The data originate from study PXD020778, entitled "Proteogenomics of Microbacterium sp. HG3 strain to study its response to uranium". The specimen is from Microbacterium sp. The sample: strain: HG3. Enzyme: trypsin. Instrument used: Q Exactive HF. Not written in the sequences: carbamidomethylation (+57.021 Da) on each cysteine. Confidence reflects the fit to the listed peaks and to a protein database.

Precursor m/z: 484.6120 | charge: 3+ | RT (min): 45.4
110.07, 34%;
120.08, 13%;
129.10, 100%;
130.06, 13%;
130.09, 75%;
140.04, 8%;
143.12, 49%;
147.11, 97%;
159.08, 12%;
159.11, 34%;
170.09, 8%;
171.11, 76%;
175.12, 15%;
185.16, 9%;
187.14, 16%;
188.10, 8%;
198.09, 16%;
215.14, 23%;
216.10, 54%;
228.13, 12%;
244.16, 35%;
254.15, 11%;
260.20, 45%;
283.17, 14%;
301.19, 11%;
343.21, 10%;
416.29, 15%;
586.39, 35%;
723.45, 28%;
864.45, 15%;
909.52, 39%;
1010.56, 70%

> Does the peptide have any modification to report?
No modification to report.

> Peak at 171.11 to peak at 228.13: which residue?
The gap equals 57.02 and corresponds to glycine (G), which has a residue mass of 57.02.

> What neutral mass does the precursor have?
1450.814 Da = 3 × (m/z − 1.00728).

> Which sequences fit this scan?
LGGTLTGEHGIGVLK
Certainty: confident
Other candidates: none

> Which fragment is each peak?
129.10: y1-H2O
147.11: y1
171.11: b2
130.09: y1-NH3
1010.56: y10
216.10: internal GGT
143.12: a2
260.20: y2
909.52: y9
586.39: y6
110.07: H immonium
723.45: y7
215.14: internal TL
187.14: internal TL-CO
198.09: internal GGT-H2O
416.29: y4
159.08: internal GT
228.13: b3

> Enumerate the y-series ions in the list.
y1, y2, y4, y6, y7, y9 and y10.

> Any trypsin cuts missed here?
No missed cleavages.